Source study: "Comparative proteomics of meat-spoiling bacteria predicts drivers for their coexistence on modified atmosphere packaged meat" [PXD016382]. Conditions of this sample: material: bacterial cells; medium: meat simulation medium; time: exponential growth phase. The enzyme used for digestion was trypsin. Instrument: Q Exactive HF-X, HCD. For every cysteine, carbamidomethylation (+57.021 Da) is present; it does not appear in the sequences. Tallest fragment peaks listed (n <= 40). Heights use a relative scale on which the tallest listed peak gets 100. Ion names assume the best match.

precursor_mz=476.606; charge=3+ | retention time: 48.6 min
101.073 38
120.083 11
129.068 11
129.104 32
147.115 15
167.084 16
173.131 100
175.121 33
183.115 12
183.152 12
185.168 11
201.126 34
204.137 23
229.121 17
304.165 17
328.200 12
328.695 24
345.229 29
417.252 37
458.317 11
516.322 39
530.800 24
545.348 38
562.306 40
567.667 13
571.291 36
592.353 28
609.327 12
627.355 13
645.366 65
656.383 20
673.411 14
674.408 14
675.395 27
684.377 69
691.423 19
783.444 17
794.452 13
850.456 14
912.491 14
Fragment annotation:
175.121  y1 +R
304.165  y2 +E
417.252  y3 +I
516.322  y4 +V
645.366  y5 +E
571.291  b5
684.377  b6 +L
783.444  b7 +V
912.491  b8 +E
627.355  y5-18
656.383  a6
Leading candidate: AVRDELVEVIER, 0.99
PTMs: none; Chemical formula: C61H106N18O21; Order taken from the database: A1-E5